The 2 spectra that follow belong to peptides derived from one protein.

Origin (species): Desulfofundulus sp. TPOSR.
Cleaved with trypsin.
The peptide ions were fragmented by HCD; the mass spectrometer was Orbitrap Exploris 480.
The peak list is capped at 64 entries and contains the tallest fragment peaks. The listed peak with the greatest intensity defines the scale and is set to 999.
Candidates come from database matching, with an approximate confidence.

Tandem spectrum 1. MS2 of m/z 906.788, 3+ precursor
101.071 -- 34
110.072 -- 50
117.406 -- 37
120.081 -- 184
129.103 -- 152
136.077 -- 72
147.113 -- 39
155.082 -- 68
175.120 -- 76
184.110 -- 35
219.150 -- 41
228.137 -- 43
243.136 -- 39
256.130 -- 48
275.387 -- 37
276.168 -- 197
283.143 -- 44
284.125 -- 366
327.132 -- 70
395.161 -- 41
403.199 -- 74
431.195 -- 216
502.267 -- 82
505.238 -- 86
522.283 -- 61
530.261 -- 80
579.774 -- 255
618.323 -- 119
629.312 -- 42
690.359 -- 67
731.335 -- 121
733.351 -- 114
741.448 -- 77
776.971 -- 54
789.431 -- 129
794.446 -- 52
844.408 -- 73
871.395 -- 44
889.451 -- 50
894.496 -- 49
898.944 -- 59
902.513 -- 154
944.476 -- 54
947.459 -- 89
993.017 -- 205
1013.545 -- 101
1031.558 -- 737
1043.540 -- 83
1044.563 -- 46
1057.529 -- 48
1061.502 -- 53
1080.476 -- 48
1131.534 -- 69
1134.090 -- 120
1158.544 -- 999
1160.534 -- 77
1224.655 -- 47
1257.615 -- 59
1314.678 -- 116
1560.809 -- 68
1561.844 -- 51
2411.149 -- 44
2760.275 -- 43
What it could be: {"HPVVEQVLEPGEFVPNDVDLGGDTR": 0.99}
Fragment ions: 101.071: imm. Q, 110.072: imm. H, 120.081: imm. F, 155.082: int(PG), 175.120: y1, 228.137: int(QV), 243.136: int(LE), 276.168: y2, 284.125: int(EPG), 327.132: int(PND), 431.195: y4-NH3, 505.238: y5, 530.261: int(PGEFV), 579.774: y11^2, 618.323: y6, 629.312: y12^2, 690.359: b6, 733.351: y7, 789.431: b7, 844.408: y16^2, 902.513: b8, 947.459: y9, 1013.545: b9-H2O, 1031.558: b9, 1061.502: y10, 1158.544: y11, 1257.615: y12, 1314.678: b12, 1560.809: b14

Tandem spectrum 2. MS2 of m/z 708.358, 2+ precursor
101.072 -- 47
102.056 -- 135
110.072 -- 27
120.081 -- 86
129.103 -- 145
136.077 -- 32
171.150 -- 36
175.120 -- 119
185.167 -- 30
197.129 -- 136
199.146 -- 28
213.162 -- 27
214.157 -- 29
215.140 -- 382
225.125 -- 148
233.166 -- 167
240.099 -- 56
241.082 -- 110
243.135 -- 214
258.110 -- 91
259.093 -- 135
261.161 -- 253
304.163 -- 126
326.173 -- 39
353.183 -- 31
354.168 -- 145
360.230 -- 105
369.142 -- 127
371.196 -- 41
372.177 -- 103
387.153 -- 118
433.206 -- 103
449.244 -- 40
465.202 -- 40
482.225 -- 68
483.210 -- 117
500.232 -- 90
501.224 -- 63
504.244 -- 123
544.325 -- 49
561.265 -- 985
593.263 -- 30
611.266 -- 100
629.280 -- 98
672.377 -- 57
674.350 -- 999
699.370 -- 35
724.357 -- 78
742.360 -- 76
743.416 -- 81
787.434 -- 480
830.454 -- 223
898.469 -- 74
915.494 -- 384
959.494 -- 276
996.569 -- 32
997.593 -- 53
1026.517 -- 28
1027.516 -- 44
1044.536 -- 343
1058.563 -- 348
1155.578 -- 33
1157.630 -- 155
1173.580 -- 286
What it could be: {"ELEEQILGAEER": 0.99}
Fragment ions: 101.072: imm. Q, 102.056: a1, 175.120: y1, 215.140: a2, 225.125: b2-H2O, 240.099: int(EQ-H2O), 241.082: int(EE-H2O), 243.135: b2, 258.110: int(EQ), 259.093: int(EE), 304.163: y2, 353.183: int(EQI-H2O), 354.168: b3-H2O, 369.142: int(EEQ-H2O), 371.196: int(EQI), 372.177: b3, 387.153: int(EEQ), 433.206: y3, 449.244: y8-H2O^2, 483.210: b4-H2O, 501.224: b4, 504.244: y4, 561.265: y5, 611.266: b5-H2O, 629.280: b5, 674.350: y6, 724.357: b6-H2O, 742.360: b6, 787.434: y7, 898.469: y8-NH3, 915.494: y8, 1026.517: y9-H2O, 1027.516: y9-NH3, 1044.536: y9, 1155.578: y10-H2O, 1173.580: y10

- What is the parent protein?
  DNA mismatch repair protein MutS (mutS, A0A1M6BMV7, Desulfofundulus thermosubterraneus).

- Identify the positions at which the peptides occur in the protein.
  ELEEQILGAEER (509-520), HPVVEQVLEPGEFVPNDVDLGGDTR (586-610).

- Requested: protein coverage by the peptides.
  A total of 37 of 868 residues (4%).